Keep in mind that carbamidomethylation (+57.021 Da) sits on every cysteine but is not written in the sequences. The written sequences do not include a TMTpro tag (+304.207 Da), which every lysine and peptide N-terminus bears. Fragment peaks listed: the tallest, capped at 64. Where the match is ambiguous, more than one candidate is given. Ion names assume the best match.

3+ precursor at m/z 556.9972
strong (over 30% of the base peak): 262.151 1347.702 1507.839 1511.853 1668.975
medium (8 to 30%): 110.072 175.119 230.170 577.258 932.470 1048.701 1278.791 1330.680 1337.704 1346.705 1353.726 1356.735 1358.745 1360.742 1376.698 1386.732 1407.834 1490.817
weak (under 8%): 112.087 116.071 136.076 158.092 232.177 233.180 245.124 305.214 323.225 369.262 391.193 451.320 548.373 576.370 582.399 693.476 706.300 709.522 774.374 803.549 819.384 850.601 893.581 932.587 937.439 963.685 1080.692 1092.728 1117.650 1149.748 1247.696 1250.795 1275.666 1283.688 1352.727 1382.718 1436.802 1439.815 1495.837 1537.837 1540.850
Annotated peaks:
112.087	imm. R-NH3
158.092	y1-NH3+
175.119	y1+
245.124	y2-NH3+
262.151	y2+
305.214	cleaved tag
369.262	b1++
391.193	y3+
577.258	y5+
706.300	y6+
709.522	a1+
819.384	y7+
850.601	b2+
932.470	y8+
963.685	b3+
1092.728	b4+
1149.748	b5+
1250.795	a6+
1278.791	b6+
1407.834	b7+
1668.975	p+
Match: KLLEGEESR (99%)
Mass error: -0.3 ppm | Explained intensity: 32% | Bond coverage: 8 of 8 | Neutral mass: 1667.970 Da | Residues whose order the peaks leave open: none

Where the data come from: Sampled organism(s): Python bivittatus. Experimental condition: material: heart ventricle tissue; mixed: pooled feeding timepoints (TMT multiplex). Proteins were proteolysed with trypsin. The instrument was Q Exactive HF-X. Peaks come from MaxQuant's processed lists, in which most multiply charged fragments are given as 1+.